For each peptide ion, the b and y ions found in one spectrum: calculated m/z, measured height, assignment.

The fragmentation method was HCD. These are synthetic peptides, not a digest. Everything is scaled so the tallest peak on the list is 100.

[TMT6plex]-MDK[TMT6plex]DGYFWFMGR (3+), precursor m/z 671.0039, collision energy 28
175.1190 | 18% y1+; 361.2107 | 10% b1+; 363.1809 | 4% y3+; 417.2514 | 4% b3++; 474.7649 | 100% b4++;
476.2376 | 25% b2+; 503.2756 | 7% b5++; 510.2493 | 8% y4+; 584.8073 | 21% b6++; 658.3415 | 47% b7++;
696.3286 | 10% y5+; 751.3812 | 37% b8++; 768.3870 | 40% y10++; 824.9153 | 36% b9++; 825.9005 | 17% y11++;
843.3970 | 10% y6+; 890.4356 | 10% b10++; 918.9463 | 22% b11++; 1006.4604 | 4% y7+; 1063.4818 | 59% y8+;
1178.5088 | 4% y9+; 1315.6757 | 3% b7+

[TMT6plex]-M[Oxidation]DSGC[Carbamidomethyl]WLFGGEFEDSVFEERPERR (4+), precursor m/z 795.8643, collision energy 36
166.1137 | 1% y2++; 175.1190 | 84% y1+; 331.2201 | 12% y2+; 357.2119 | 5% y5++; 377.2056 | 2% b1+;
421.7332 | 5% y6++; 486.2545 | 2% y7++; 492.2325 | 6% b2+; 557.3154 | 6% y4+; 559.7887 | 4% y8++;
579.2646 | 7% b3+; 609.3229 | 6% y9++; 636.2861 | 31% b4+; 652.8389 | 58% y10++; 710.3524 | 25% y11++;
713.4165 | 8% y5+; 774.8737 | 9% y12++; 796.3167 | 100% b5+; 842.4591 | 6% y6+; 848.4079 | 32% y13++;
912.9292 | 7% y14++; 941.4399 | 24% y15++; 969.9507 | 99% y16++; 982.3960 | 89% b6+; 1043.4849 | 86% y17++;
1095.4801 | 33% b7+; 1100.0269 | 15% y18++; 1193.0665 | 4% y19++

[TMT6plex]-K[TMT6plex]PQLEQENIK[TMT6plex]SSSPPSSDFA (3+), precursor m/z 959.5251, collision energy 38
237.1234 | 22% y2+; 294.2177 | 15% b1++; 406.7733 | 21% b3++; 463.3154 | 13% b4++; 527.8367 | 31% b5++;
587.4281 | 100% b1+; 591.8660 | 20% b6++; 623.2672 | 13% y6+; 656.3873 | 24% b7++; 684.4809 | 2% b2+;
713.4088 | 29% b8++; 720.3199 | 65% y7+; 769.9507 | 7% b9++; 812.5394 | 8% b3+; 925.6235 | 6% b4+;
948.5797 | 12% b10++; 992.0957 | 7% b11++; 1035.6117 | 7% b12++; 1054.6661 | 6% b5+; 1079.1278 | 8% b13++;
1145.5736 | 2% y19++; 1182.7247 | 3% b6+; 1311.7672 | 3% b7+; 1425.8102 | 5% b8+

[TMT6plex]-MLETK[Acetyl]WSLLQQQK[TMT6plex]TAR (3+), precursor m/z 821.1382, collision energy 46
175.1190 | 50% y1+; 246.1561 | 14% y2+; 347.2037 | 9% y3+; 361.2107 | 100% b1+; 474.2948 | 51% b2+;
530.7886 | 6% b6++; 603.3373 | 78% b3+; 704.3850 | 43% b4+; 832.5202 | 11% y5+; 874.4905 | 57% b5+;
879.5148 | 6% y12++; 960.5788 | 14% y6+; 1060.5698 | 11% b6+; 1088.6373 | 15% y7+; 1147.6019 | 10% b7+;
1201.7214 | 14% y8+; 1401.8375 | 8% y10+

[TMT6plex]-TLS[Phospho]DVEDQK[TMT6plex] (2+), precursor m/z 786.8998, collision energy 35
331.2179 | 50% b1+; 376.2757 | 38% y1+; 444.3019 | 23% b2+; 504.3343 | 100% y2+; 619.3613 | 20% y3+;
726.3273 | 5% b4+; 748.4039 | 17% y4+; 847.4723 | 30% y5+; 962.4992 | 10% y6+; 1069.4652 | 3% b7+

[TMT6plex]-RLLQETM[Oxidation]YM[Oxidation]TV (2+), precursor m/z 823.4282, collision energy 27
219.1339 | 23% y2+; 366.1693 | 16% y3+; 386.2713 | 13% b1+; 435.2740 | 5% b5++; 485.7978 | 8% b6++;
499.3554 | 5% b2+; 529.2327 | 6% y4+; 559.3155 | 18% b7++; 612.4395 | 14% b3+; 640.8472 | 37% b8++;
714.3649 | 100% b9++; 740.4980 | 14% b4+; 764.8887 | 80% b10++; 869.5406 | 18% b5+; 970.5883 | 10% b6+;
1117.6237 | 16% b7+; 1280.6870 | 11% b8+; 1427.7224 | 5% b9+

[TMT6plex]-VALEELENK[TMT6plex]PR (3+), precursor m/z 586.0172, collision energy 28
175.1190 | 16% y1+; 272.1717 | 40% y2+; 315.2184 | 9% y3++; 329.2386 | 32% b1+; 372.2399 | 71% y4++;
400.2757 | 20% b2+; 493.3032 | 100% y6++; 513.3598 | 21% b3+; 557.8245 | 45% y7++; 642.4024 | 43% b4+;
678.8879 | 15% y9++; 714.4064 | 44% y10++; 742.9399 | 49% b9++; 771.4450 | 81% b5+; 884.5291 | 15% b6+;
1013.5717 | 19% b7+

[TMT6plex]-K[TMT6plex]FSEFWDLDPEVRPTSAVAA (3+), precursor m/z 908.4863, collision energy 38
161.0921 | 14% y2+; 294.2177 | 7% b1++; 367.7519 | 7% b2++; 411.2679 | 11% b3++; 475.7892 | 56% b4++;
549.3234 | 42% b5++; 587.4281 | 12% b1+; 616.3301 | 2% y7+; 642.3631 | 11% b6++; 699.8765 | 96% b7++;
734.4965 | 4% b2+; 756.4186 | 9% b8++; 772.4312 | 3% y8+; 813.9321 | 59% b9++; 821.5286 | 3% b3+;
871.4996 | 27% y9+; 926.9797 | 4% b11++; 950.5712 | 13% b4+; 1000.5422 | 4% y10+; 1097.5950 | 100% y11+;
1212.6219 | 9% y12+; 1232.6493 | 2% b17++; 1325.7059 | 3% y13+; 1398.7458 | 5% b7+; 1440.7329 | 5% y14+;
1626.8123 | 5% y15+

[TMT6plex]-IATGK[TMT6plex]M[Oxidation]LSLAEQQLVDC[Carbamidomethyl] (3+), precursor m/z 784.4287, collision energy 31
179.0485 | 51% y1+; 294.0754 | 77% y2+; 343.2543 | 4% b1+; 393.1439 | 15% y3+; 465.3128 | 4% b5++;
506.2279 | 7% y4+; 538.8306 | 5% b6++; 595.3726 | 25% b7++; 638.8886 | 27% b8++; 695.4306 | 61% b9++;
730.9492 | 64% b10++; 795.4705 | 69% b11++; 859.4998 | 41% b12++; 923.5291 | 100% b13++; 980.0711 | 62% b14++;
1029.6053 | 27% b15++; 1087.1188 | 11% b16++